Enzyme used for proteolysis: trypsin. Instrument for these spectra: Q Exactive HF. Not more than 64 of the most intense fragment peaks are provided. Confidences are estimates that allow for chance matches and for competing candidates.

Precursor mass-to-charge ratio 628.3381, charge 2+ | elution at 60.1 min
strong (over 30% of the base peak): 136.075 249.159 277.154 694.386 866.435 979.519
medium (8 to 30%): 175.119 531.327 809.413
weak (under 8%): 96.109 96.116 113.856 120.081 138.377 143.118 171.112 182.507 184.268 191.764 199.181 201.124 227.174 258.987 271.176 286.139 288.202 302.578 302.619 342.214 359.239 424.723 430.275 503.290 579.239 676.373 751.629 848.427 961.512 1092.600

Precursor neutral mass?
In daltons, 1254.662, from (m/z − 1.00728) × 2.

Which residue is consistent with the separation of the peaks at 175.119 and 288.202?
The step is 113.083; leucine or isoleucine (L/I) has residue mass 113.084 and matches it.

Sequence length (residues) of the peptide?
Residue count: 11.

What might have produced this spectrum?
YLIGDYTAAIR
How sure: confident, 99%

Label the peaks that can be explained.
136.075: imm(Y), 143.118: IG-28 internal, 171.112: IG internal, 175.119: y1, 199.181: LI-28 internal, 227.174: LI internal, 249.159: a2, 271.176: y2-17, 277.154: b2, 286.139: IGD internal, 288.202: y2, 342.214: y3-17, 359.239: y3, 430.275: y4, 531.327: y5, 676.373: y6-18, 694.386: y6, 809.413: y7, 848.427: y8-18, 866.435: y8, 961.512: y9-18, 979.519: y9, 1092.600: y10

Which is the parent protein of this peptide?
Nephrocystin 3-like N-terminal domain-containing protein (ASPBRDRAFT_211648, A0A1L9U3L0), residues 1862 to 1872.

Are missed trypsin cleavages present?
No missed cleavages.

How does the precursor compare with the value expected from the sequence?
The theoretical m/z is 628.3377, which gives an error of +0.6 ppm.